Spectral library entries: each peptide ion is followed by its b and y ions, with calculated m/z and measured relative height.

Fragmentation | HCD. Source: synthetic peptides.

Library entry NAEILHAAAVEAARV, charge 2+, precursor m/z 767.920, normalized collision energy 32
118.0863	3	y1
186.0873	50	b2
315.1299	66	b3
416.2616	13	y4
428.2140	49	b4
497.7751	43	y10^2
541.2980	15	b5
545.3042	13	y5
554.3171	16	y11^2
610.8591	15	y12^2
644.3726	13	y6
675.3804	15	y13^2
678.3569	25	b6
709.3810	6	b14^2
710.8990	4	y14^2
715.4097	25	y7
749.3940	21	b7
786.4468	54	y8
820.4312	12	b8
857.4839	84	y9
891.4683	6	b9
994.5428	100	y10
1107.6270	53	y11
1220.7109	16	y12

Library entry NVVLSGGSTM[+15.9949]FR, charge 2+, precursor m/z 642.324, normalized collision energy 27
175.1190	2	y1
214.1186	83	b2
313.1870	85	b3
322.1874	3	y2
426.2711	13	b4
429.6924	3	y8^2
469.2228	2	y3
486.2344	3	y9^2
513.3031	6	b5
535.7686	5	y10^2
570.2704	3	y4
657.3025	6	y5
714.3239	15	y6
771.3454	47	y7
858.3774	100	y8
971.4615	87	y9
1070.5299	56	y10

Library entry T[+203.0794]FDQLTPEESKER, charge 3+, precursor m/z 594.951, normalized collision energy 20
175.1190	3	y1
437.7169	6	y7^2
488.2407	14	y8^2
519.2885	4	y4
544.7828	11	y9^2
608.8120	29	y10^2
666.3255	100	y11^2
874.4265	57	y7
975.4742	27	y8
1088.5582	5	y9

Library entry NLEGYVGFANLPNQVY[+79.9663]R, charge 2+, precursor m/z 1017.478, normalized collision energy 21
175.1190	10	y1
228.1343	9	b2
418.1486	20	y2
577.2617	26	b5
676.3301	26	b6
839.3929	10	y14^2
856.3713	100	y6
880.4199	8	b8
903.9142	23	y15^2
951.4570	11	b9
969.4554	12	y7
1083.4983	35	y8
1154.5354	31	y9
1178.5841	42	b11
1301.6038	9	y10
1358.6252	67	y11
1457.6937	20	y12

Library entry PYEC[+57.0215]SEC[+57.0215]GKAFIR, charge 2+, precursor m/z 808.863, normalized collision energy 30
175.1190	50	y1
261.1234	50	b2
288.2030	17	y2
390.1660	58	b3
435.2714	25	y3
506.3085	33	y4
550.1966	17	b4
614.2841	42	y10^2
634.4035	8	y5
678.8054	75	y11^2
691.4250	25	y6
760.3370	67	y12^2
851.4556	50	y7
980.4982	42	y8
1067.5303	67	y9
1182.4554	8	b10
1227.5609	75	y10
1356.6035	100	y11
1519.6669	25	y12

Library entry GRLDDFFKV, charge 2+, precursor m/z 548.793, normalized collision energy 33
118.0863	3	y1
214.1299	3	b2
246.1812	34	y2
279.1375	2	b5^2
327.2139	1	b3
393.2496	3	y3
442.2408	16	b4
557.2678	91	b5
704.3362	84	b6
851.4046	100	b7
883.4560	2	y7
979.4996	8	b8

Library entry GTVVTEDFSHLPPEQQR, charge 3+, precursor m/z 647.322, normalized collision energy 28
159.0764	8	b2
175.1190	6	y1
258.1448	11	b3
357.2133	5	b4
377.6957	13	y6^2
431.2361	1	y3
458.2609	1	b5
502.7672	3	y8^2
546.2833	3	y9^2
619.8174	6	y10^2
642.3170	1	b12^2
657.3315	13	y5
677.3309	9	y11^2
741.8522	14	y12^2
754.3842	100	y6
792.3761	86	y13^2
841.9103	64	y14^2
849.3989	1	b8
867.4683	13	y7
891.4445	16	y15^2
1004.5272	5	y8
1091.5592	1	y9

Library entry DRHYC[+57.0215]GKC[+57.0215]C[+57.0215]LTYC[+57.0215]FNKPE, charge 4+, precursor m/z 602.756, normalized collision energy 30
148.0604	74	y1
187.1077	28	y3^2
244.1292	9	y4^2
245.1132	100	y2
272.1353	22	b2
286.6324	10	b4^2
366.6477	11	b5^2
373.2082	33	y3
397.6787	21	y6^2
409.1942	36	b3
450.8549	14	b10^3
479.2104	27	y7^2
484.5374	41	b11^3
487.2511	46	y4
538.8918	16	b12^3
539.2213	17	b8^2
572.2576	24	b4
619.2366	18	b9^2
634.3195	86	y5
675.7786	47	b10^2
726.3025	79	b11^2
732.2882	15	b5
794.3502	80	y6
807.8342	44	b12^2
957.4135	31	y7
1058.4612	14	y8